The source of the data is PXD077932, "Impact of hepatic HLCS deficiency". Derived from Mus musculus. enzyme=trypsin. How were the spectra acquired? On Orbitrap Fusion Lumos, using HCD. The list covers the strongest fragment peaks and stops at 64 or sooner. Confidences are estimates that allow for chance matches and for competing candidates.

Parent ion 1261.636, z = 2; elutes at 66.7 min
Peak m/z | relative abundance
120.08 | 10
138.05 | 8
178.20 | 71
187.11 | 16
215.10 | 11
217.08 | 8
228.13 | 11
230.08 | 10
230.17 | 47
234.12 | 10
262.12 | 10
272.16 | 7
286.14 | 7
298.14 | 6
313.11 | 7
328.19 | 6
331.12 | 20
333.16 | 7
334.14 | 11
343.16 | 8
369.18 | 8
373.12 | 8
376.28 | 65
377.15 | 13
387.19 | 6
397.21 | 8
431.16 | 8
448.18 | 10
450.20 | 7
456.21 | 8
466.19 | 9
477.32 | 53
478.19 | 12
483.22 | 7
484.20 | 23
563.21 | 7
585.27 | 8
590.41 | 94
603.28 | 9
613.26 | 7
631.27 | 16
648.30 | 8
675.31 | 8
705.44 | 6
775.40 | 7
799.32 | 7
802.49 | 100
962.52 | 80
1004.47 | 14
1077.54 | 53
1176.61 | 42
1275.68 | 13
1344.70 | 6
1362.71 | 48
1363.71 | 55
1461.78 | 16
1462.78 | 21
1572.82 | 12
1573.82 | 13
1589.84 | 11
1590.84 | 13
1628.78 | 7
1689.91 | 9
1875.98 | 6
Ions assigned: 376.28 [y1 +K[+229.1629]], 477.32 [y2 +T], 590.41 [y3 +L], 705.44 [y4 +D], 802.49 [y5 +P], 962.52 [y6 +C[+57.0215]], 1077.54 [y7 +D], 1176.61 [y8 +V], 1275.68 [y9 +V], 1362.71 [y10 +S], 1461.78 [y11 +V], 1589.84 [y12 +Q], 272.16 [b3 +GLT], 387.19 [b4 +D], 648.30 [b6 +NF], 1344.70 [y10-H2O], 1572.82 [y12-NH3], 369.18 [b4-H2O], 483.22 [b5-H2O], 484.20 [b5-NH3], 631.27 [b6-NH3], 187.11 [int VS], 215.10 [int DV], 217.08 [int TD], 228.13 [int VQ], 230.08 [int DN], 234.12 [int NF-CO], 262.12 [int NF], 286.14 [int ADV], 313.11 [int TDN-H2O], 331.12 [int TDN], 333.16 [int NFA], 334.14 [int FAD], 343.16 [int DVQ], 373.12 [int DC[+57.0215]P], 377.15 [int DNF], 448.18 [int DNFA], 478.19 [int TDNF], 120.08 [immonium F], 230.17 [intact tag], 1363.71 [y10 iso1], 1462.78 [y11 iso1], 1573.82 [y12-NH3 iso1], 1590.84 [y12 iso1]
Peptide: GLTDNFADVQVSVVDC[+57.0215]PDLTK[+229.1629]
Match probability: 99%
Mods: carbamidomethylation on C16 and a TMT 6/10/11-plex tag on K21
Elemental formula: C106[13C]4H177N26[15N]O38S
Calculated mass: 2521.2573 Da
Backbone bonds with an ion: 15 of 20
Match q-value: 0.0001
Protein: Ester hydrolase C11orf54 homolog (Q91V76)
Organism: Mus musculus
Order not fixed by the main ion series: G1-T3, N5-F6, A7-V9